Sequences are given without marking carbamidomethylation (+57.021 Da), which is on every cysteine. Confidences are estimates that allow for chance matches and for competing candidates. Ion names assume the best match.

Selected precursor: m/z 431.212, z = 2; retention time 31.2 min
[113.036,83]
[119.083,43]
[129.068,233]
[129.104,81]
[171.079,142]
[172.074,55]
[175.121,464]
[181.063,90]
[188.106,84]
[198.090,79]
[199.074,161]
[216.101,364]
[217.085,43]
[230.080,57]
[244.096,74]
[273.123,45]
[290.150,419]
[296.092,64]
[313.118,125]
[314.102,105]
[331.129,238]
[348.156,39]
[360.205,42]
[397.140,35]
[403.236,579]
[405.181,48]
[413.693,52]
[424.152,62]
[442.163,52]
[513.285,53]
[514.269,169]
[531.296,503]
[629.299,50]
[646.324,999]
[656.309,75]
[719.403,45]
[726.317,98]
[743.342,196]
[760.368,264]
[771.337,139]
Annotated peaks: {"175.121": "y1", "290.150": "y2", "403.236": "y3", "531.296": "y4", "646.324": "y5", "760.368": "y6", "216.101": "b2", "331.129": "b3", "273.123": "y2-17", "513.285": "y4-18", "514.269": "y4-17", "629.299": "y5-17", "743.342": "y6-17", "198.090": "b2-18", "199.074": "b2-17", "313.118": "b3-18", "314.102": "b3-17", "442.163": "b4-17", "188.106": "a2", "230.080": "internal-ND", "244.096": "internal-DQ"}
Peptide candidates:
1. TNDQLDR (prob. 0.99)
Modified residues: none
Molecular formula: C33H56N12O15
Calculated mass: 860.3988 Da
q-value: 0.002
Peptide ends: one end was not made by the enzyme

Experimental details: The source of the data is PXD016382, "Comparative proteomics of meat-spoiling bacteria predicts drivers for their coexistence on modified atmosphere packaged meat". Conditions of this sample: material: bacterial cells; medium: meat simulation medium; time: exponential growth phase. The peptides result from digestion with trypsin. Acquired on Q Exactive HF-X with HCD.